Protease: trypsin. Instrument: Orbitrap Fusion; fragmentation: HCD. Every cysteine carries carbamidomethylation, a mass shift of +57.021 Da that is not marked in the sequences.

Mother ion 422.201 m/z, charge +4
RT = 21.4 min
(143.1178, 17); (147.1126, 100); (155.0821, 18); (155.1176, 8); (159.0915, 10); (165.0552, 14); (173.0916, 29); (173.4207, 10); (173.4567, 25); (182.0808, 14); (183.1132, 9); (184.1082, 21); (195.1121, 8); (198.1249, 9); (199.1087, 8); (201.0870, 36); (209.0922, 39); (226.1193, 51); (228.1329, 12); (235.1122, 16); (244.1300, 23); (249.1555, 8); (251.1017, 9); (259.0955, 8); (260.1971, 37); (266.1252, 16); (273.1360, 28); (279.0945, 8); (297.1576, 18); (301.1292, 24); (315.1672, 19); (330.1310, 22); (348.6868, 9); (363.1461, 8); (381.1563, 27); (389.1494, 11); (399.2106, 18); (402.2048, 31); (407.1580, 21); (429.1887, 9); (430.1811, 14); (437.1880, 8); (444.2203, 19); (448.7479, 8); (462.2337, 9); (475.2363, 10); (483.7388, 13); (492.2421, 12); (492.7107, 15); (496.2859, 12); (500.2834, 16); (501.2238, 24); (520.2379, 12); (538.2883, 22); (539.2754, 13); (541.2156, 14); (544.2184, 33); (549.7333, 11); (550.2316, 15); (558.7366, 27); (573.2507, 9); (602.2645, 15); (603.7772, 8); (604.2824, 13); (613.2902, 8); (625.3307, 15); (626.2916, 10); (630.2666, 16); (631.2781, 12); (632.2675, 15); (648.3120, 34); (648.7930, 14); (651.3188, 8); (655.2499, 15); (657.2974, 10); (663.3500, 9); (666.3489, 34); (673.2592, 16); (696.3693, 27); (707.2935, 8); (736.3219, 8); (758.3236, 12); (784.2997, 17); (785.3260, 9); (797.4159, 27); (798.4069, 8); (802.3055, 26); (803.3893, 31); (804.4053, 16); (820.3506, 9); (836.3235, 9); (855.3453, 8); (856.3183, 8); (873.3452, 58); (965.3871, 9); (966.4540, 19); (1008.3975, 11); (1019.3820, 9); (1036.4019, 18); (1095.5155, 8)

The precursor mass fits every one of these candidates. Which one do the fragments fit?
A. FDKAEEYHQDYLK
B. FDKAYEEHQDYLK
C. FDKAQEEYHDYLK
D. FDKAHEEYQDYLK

A, which is FDKAEEYHQDYLK. b and y ions matched: 12 for A, 9 for B, 6 for C and 8 for D.

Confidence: 0.99
Ions assigned: 147.1126 (y1), 260.1971 (y2), 666.3489 (y5), 544.2184 (internal YHQD), 803.3893 (y6), 402.2048 (y6++), 538.2883 (y4), 330.1310 (internal AEE), 407.1580 (internal QDY), 444.2203 (b4-H2O), 966.4540 (y7), 315.1672 (internal DKA), 235.1122 (a2), 632.2675 (b10++), 483.7388 (y7++), 520.2379 (internal QDYL), 475.2363 (y11+++), 462.2337 (b4), 429.1887 (internal YHQ), 603.7772 (y9-H2O++), 1095.5155 (y8)